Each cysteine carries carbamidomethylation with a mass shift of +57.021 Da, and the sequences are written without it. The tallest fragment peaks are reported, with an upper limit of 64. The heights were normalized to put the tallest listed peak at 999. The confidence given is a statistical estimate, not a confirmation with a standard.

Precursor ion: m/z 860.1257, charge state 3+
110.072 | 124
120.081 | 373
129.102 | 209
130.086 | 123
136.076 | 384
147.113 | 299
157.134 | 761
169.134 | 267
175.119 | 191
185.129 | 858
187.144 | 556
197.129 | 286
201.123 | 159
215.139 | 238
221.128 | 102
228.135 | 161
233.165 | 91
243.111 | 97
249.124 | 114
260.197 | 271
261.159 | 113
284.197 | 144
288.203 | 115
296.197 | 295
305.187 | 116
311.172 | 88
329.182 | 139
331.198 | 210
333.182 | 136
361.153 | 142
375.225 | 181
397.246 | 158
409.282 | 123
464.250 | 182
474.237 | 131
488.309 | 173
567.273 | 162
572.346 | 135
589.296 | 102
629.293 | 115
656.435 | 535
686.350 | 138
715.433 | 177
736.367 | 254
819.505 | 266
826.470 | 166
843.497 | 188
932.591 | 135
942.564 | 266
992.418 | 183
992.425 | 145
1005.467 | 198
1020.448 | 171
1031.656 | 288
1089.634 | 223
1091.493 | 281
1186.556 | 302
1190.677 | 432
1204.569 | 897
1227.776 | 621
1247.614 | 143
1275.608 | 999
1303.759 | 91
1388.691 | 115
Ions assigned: y1 = 147.113 | y2 = 260.197 | y3 = 375.225 | y4 = 488.309 | y6 = 715.433 | y7 = 843.497 | y8 = 942.564 | y9 = 1089.634 | y10 = 1190.677 | y11 = 1303.759 | b2 = 185.129 | b3 = 284.197 | b11 = 1204.569 | b12 = 1275.608 | b13 = 1388.691 | y1-H2O = 129.102 | y1-NH3 = 130.086 | y7-NH3 = 826.470 | b11-H2O = 1186.556 | b14-H2O++ = 736.367 | a2 = 157.134 | a12 = 1247.614 | IT-CO internal = 187.144 | IT-H2O internal = 197.129 | VT internal = 201.123 | IT internal = 215.139 | TF-CO internal = 221.128 | VQ internal = 228.135 | QN internal = 243.111 | TF internal = 249.124 | imm(H) = 110.072 | imm(F) = 120.081
Candidates, best first:
#1 ALVTDTHHNTNAITFVQNLLDLK (confidence 99%)
Modified residues: none
Monoisotopic mass: 2577.3551 Da
Precursor error: +0.1 ppm
Intensity explained: 60%
Bond coverage: 13 of 22
Measured neutral mass: 2577.355 Da

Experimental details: Species in the dataset: Spodoptera frugiperda and Trichoplusia ni. Conditions of this sample: strain: Sf21; material: cells; extract: tryptic peptides, high pH reversed-phase prefractionated; method: MaxQuant Andromeda peak list, HCD FTMS. The enzyme used for digestion was trypsin. The software merged each recognised isotope cluster into one peak at charge 1.